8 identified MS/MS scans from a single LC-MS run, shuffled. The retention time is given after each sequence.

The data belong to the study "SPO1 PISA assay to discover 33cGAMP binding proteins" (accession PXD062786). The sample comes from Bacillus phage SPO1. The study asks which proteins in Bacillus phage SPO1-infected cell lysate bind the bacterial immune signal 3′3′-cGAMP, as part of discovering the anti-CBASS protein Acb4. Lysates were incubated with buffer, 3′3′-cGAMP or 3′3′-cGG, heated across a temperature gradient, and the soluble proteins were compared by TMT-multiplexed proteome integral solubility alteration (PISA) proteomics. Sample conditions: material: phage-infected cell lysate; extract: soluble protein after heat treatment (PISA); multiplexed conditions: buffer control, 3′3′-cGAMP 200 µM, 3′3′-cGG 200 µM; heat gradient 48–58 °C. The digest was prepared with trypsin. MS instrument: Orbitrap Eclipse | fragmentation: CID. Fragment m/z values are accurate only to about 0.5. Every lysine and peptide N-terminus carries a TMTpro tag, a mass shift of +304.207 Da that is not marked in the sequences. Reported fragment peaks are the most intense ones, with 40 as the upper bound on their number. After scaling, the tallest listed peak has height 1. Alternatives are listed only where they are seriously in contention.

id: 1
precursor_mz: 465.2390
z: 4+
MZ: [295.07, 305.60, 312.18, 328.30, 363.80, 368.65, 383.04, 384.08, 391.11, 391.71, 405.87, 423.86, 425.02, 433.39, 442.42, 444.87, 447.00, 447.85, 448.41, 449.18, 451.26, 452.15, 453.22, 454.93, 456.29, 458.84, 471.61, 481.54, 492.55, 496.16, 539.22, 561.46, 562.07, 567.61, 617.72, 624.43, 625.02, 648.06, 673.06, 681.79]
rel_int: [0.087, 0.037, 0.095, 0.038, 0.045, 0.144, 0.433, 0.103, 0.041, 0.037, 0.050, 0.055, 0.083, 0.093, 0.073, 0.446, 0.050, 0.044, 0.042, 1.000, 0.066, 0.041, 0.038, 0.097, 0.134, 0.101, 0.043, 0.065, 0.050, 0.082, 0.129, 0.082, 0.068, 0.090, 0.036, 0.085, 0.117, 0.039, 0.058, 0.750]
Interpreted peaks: y2 +HR = 312.18, y3 +A = 383.04, y4 +L = 496.16, y7(2+) +GNN = 391.11, y8(2+) +D = 449.18, b3(2+) +M[Oxidation]HM[Oxidation] = 368.65, b4(2+) +L = 425.02, b6(2+) +ID = 539.22, b7(2+) +G = 567.61, b8(2+) +N = 625.02, b9(2+) +N = 681.79, b2(2+) or y2-NH3 = 295.07, y3+i = 384.08
Best match: M[Oxidation]HM[Oxidation]LIDGNNLAHR
ID confidence: 99%
Eluted at 36.9 min

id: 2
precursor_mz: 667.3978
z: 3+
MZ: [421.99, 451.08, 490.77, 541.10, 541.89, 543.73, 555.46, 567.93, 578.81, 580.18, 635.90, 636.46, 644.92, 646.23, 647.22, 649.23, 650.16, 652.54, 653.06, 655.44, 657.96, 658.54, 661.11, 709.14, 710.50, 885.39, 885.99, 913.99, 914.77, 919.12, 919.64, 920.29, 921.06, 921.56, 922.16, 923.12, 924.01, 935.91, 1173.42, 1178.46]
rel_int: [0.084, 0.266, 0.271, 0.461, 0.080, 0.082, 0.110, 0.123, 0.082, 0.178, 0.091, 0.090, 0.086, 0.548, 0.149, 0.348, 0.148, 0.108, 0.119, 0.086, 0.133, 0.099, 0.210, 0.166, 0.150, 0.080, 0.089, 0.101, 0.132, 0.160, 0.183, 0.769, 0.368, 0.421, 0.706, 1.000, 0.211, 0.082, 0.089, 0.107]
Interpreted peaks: y1 +K = 451.08, y2 +E = 580.18, y3 +E = 709.14, b4(2+) = 490.77, b5(2+) +T = 541.10, b6 +P = 1178.46, b7(2+) +I = 646.23
Best match: KGGETPIEEK
ID confidence: 99%
Eluted at 64.4 min

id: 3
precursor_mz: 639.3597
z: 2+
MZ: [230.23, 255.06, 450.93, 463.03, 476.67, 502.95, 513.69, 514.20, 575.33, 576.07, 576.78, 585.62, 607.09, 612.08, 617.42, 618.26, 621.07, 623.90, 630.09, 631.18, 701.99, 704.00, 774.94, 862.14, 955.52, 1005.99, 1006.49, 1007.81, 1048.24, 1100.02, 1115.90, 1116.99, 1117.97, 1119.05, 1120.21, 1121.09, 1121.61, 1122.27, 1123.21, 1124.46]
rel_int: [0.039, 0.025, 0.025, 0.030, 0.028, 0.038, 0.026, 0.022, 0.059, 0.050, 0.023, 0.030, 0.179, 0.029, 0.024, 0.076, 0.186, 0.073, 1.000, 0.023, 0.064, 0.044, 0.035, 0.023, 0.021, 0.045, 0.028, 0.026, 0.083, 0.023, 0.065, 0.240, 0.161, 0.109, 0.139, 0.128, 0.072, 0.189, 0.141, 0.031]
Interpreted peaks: y5 = 502.95, y7 +QA = 701.99, b2 +GT = 463.03, b3 +I = 576.07, b4 +Q = 704.00, b6 +AS = 862.14, p-H2O(2+) = 630.09
Best match: GTIQASGSPR
ID confidence: 98%
Eluted at 21.4 min

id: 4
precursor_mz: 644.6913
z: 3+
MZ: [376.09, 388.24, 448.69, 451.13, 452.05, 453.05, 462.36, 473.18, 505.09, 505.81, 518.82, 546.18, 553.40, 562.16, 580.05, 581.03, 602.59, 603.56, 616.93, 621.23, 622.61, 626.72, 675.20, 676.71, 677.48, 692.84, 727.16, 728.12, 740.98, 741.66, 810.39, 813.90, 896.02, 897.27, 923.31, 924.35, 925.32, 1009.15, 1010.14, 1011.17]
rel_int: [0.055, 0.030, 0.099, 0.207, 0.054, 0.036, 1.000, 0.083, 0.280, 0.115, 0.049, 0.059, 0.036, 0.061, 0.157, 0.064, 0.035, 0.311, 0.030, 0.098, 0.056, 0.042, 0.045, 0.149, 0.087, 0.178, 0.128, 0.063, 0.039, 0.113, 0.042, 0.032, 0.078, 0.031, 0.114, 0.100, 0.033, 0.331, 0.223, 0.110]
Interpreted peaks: y1 +K = 451.13, y2 +E = 580.05, y3 +F = 727.16, y5 +PV = 923.31, y5(2+) = 462.36, y6(2+) +L = 518.82, b5 = 896.02, b5(2+) = 448.69, b6 +L = 1009.15, b6(2+) = 505.09, b8(2+) +PV = 603.56, b9(2+) +F = 676.71, b10(2+) +E = 741.66, y2-H2O = 562.16, y1+i = 452.05, y2+i = 581.03, y3+i = 728.12, b6+i = 1010.14
Best match: SM[Oxidation]DELLPVFEK
ID confidence: 99%
Eluted at 164.9 min

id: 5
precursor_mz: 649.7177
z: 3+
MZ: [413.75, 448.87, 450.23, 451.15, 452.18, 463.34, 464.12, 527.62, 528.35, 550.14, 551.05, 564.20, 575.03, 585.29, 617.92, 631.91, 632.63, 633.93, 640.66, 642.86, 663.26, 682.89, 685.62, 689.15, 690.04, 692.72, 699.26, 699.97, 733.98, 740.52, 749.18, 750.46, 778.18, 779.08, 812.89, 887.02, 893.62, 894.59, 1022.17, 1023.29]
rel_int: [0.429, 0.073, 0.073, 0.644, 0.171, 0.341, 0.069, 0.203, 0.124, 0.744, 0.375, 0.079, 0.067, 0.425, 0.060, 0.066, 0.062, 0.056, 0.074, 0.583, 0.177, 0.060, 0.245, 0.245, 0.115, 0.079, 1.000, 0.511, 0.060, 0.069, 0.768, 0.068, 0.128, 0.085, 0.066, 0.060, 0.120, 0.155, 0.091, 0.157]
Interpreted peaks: y1 +K = 451.15, y2 +V = 550.14, y3 +I = 663.26, y4 +D = 778.18, y6 +ED = 1022.17, b4 = 689.15, b5(2+) +H = 413.75, b6(2+) +V = 463.34, b7(2+) +E = 527.62, b8(2+) +D = 585.29, b9(2+) +D = 642.86, b10(2+) +I = 699.26, b11(2+) +V = 749.18, y1+i = 452.18, b4+i = 690.04
Best match: VTIAHVEDDIVK
ID confidence: 99%
Eluted at 124.5 min

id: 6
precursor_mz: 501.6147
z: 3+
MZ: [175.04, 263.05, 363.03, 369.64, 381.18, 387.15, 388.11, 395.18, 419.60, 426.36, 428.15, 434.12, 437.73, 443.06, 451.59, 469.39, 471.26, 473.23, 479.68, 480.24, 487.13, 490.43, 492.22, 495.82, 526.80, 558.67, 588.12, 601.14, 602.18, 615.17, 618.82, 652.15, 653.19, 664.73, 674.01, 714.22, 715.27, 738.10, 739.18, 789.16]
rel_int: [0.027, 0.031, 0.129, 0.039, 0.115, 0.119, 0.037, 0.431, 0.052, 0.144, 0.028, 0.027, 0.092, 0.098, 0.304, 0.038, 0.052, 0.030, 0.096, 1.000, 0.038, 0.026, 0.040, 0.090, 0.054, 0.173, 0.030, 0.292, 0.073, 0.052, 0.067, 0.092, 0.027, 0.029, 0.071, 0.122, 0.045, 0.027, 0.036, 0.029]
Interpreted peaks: y1 +R = 175.04, y3 +LV = 387.15, y5 +VD = 601.14, y6 +I = 714.22, y7(2+) +H = 426.36, b3 +M[Oxidation]AE = 652.15, b4 +H = 789.16, b4(2+) = 395.18, b5(2+) +I = 451.59, b7(2+) +VD = 558.67, b8(2+) +L = 615.17, b9(2+) +V = 664.73, b5-H2O(2+) or b5-NH3(2+) = 443.06, p-H2O(3+) = 495.82, y3+i = 388.11, y5+i = 602.18, b3+i = 653.19, y6+i = 715.27
Best match: M[Oxidation]AEHIVDLVR
ID confidence: 99%
Eluted at 90.0 min

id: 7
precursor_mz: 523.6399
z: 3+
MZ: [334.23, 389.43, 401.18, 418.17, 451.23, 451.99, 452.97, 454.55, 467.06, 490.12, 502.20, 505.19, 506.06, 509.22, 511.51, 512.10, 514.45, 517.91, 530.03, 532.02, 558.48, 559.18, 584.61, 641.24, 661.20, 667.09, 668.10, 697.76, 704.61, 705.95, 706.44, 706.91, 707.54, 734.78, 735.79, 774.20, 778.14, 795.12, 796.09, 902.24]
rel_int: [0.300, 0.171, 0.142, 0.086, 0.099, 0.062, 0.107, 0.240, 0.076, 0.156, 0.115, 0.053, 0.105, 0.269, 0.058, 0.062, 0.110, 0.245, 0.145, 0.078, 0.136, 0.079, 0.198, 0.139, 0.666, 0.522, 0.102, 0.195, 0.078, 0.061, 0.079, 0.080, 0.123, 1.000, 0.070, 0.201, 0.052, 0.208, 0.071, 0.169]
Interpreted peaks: y3 +ILR = 401.18, y4 +E = 530.03, y5 +H = 667.09, y5(2+) = 334.23, y6 +Q = 795.12, y7(2+) +L = 454.55, b1 +I = 418.17, b2 +N = 532.02, b3 +E = 661.20, b4 +L = 774.20, b5 +Q = 902.24, b7(2+) +HE = 584.61, b8(2+) +I = 641.24, b9(2+) +L = 697.76, y4-H2O = 512.10, y6-NH3 = 778.14, y5+i = 668.10, y6+i = 796.09
Best match: INELQHEILR
ID confidence: 99%
Eluted at 114.2 min

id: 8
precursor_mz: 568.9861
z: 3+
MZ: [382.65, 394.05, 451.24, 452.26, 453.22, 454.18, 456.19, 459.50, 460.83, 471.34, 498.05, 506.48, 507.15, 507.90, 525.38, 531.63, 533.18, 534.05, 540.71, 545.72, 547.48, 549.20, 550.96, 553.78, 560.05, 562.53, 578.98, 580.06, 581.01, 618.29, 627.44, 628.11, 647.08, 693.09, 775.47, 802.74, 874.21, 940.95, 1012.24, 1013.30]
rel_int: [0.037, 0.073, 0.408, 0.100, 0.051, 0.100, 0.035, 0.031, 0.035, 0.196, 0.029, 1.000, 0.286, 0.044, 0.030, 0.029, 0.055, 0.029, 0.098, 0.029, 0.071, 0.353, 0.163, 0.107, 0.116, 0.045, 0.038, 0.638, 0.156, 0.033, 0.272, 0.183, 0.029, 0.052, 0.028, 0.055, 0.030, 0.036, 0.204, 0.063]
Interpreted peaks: y1 +K = 451.24, y2 +E = 580.06, y3 +I = 693.09, y4(2+) +A = 382.65, y5(2+) +M[Oxidation] = 456.19, b3 +VNE = 647.08, b5(2+) +FM[Oxidation] = 471.34, b6 +A = 1012.24, b6(2+) = 506.48, b8(2+) +IE = 627.44, y1+i = 452.26, y2+i = 581.01, b6+i = 1013.30
Best match: VNEFM[Oxidation]AIEK
ID confidence: 99%
Eluted at 117.3 min